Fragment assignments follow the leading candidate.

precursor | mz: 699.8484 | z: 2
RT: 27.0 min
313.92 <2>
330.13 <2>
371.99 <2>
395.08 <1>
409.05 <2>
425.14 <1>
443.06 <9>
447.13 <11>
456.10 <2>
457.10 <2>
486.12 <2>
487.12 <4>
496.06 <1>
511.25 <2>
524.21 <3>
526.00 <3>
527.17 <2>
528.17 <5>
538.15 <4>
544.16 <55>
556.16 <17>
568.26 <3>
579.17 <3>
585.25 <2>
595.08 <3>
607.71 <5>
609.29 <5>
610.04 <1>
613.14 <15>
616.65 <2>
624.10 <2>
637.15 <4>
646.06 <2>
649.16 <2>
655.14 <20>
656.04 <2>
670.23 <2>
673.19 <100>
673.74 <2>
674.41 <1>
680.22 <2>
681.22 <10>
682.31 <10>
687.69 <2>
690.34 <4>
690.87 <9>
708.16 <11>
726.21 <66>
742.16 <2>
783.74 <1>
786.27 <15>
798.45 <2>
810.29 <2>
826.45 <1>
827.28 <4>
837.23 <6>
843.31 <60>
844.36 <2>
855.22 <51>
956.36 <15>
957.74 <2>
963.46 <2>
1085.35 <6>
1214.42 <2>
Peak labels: [(447.13, "y3"), (544.16, "y4"), (673.19, "y5"), (786.27, "y6"), (843.31, "y7"), (956.36, "y8"), (1085.35, "y9"), (1214.42, "y10"), (607.71, "y10 2+"), (313.92, "b3"), (443.06, "b4"), (556.16, "b5"), (613.14, "b6"), (726.21, "b7"), (855.22, "b8"), (655.14, "y5-H2O"), (538.15, "b5-H2O"), (708.16, "b7-H2O"), (837.23, "b8-H2O"), (528.17, "a5"), (585.25, "a6"), (827.28, "a8"), (690.87, "precursor-H2O 2+"), (656.04, "y5-H2O iso1"), (844.36, "y7 iso1")]
Match: LAEELGIEPHQY
Match probability: 0.99
Other contenders: none found
Modified residues: none
Molecular formula: C63H95N15O21
Calculated monoisotopic mass: 1397.6827 Da
Matched intensity: 83%
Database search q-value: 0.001
Observed mass: 1397.682 Da
Peptide ends: one end was not made by the enzyme

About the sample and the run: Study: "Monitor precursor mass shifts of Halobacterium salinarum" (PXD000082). Organisms in this study: Halobacterium salinarum and Homo sapiens. Sample conditions: strain: NRC-1; material: gas vesicle-depleted cell lysate; medium: complex Halobacterium medium with trace metals (CM+). Digestion of the proteins employed trypsin. Recorded with CID fragmentation (instrument: LTQ Orbitrap). Low-resolution MS/MS; allow 0.5 m/z on fragment masses.